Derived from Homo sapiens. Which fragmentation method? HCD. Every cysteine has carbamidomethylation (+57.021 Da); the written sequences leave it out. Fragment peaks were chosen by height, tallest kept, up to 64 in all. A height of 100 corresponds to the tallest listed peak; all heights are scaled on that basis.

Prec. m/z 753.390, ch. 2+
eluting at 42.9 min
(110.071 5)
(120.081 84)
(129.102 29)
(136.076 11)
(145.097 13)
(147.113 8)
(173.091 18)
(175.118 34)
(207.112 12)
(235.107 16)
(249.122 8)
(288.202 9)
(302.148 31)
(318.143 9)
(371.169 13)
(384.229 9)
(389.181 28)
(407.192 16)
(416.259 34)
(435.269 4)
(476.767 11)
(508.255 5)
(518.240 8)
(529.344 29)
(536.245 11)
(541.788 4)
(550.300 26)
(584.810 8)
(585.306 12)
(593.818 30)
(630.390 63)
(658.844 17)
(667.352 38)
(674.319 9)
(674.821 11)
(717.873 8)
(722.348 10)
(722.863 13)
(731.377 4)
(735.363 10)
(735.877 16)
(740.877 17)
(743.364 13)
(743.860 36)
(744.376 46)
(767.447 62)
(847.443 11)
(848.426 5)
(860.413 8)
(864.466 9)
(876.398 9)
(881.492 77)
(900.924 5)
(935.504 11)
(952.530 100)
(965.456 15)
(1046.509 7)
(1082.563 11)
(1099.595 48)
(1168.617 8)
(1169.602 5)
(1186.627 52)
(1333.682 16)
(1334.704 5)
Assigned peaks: [(175.118, "y1"), (288.202, "y2"), (416.259, "y3"), (529.344, "y4"), (630.390, "y5"), (767.447, "y6"), (384.229, "y6++"), (881.492, "y7"), (952.530, "y8"), (476.767, "y8++"), (1099.595, "y9"), (550.300, "y9++"), (1186.627, "y10"), (593.818, "y10++"), (667.352, "y11++"), (717.873, "y12++"), (173.091, "b2"), (407.192, "b4"), (876.398, "b8"), (864.466, "y7-NH3"), (935.504, "y8-NH3"), (1082.563, "y9-NH3"), (541.788, "y9-NH3++"), (1168.617, "y10-H2O"), (1169.602, "y10-NH3"), (584.810, "y10-H2O++"), (585.306, "y10-NH3++"), (658.844, "y11-NH3++"), (302.148, "b3-H2O"), (389.181, "b4-H2O"), (536.245, "b5-H2O"), (145.097, "a2"), (207.112, "internal FS-CO"), (235.107, "internal FS"), (249.122, "internal TF"), (110.071, "H immonium"), (120.081, "F immonium")]
Proposed sequence: ATFSFANHTIQIR, very high
Modified residues: none; Explained intensity: 74%; Bonds covered: 12 of 12; Source protein: Protein N-lysine methyltransferase METTL21A (METTL21A, Q8WXB1); Location: 22-34